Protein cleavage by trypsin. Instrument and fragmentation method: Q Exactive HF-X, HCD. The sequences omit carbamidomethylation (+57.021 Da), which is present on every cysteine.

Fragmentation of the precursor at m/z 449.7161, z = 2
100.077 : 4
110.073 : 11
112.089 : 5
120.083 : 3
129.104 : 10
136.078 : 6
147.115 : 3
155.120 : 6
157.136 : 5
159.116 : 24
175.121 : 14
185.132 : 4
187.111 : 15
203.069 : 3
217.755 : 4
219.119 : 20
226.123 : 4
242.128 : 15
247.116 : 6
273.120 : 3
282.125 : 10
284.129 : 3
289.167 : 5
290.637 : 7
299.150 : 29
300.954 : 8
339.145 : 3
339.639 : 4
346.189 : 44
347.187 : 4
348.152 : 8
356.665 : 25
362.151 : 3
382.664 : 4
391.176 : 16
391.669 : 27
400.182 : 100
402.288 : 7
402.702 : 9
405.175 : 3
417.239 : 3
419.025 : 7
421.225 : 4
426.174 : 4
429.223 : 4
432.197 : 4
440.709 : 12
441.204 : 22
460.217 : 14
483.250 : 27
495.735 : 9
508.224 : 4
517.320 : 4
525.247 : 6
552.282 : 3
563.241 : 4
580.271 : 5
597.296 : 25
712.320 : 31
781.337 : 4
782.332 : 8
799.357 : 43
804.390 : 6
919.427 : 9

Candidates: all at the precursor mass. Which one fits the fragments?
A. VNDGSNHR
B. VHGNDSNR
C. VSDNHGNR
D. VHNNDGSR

Option C. Matching the b and y ions to the spectrum gives 3 for A, 4 for B, 12 for C and 3 for D.

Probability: 0.99
Ion assignments:
ion	m/z
y7²⁺	400.182
y3	346.189
y7	799.357
y6	712.320
y5²⁺	299.150
y4	483.250
y7-NH3²⁺	391.669
y6²⁺	356.665
y5	597.296
a2	159.116
p-NH3²⁺	441.204
y7-H2O²⁺	391.176
b2	187.111
y4²⁺	242.128
y1	175.121
p-H2O²⁺	440.709
Imm-H	110.073
y6-NH3²⁺	348.152
y7-NH3	782.332
y5-NH3²⁺	290.637
y5-NH3	580.271
y2	289.167
Imm-R-NH3	112.089
b3-H2O	284.129
internal-SD	203.069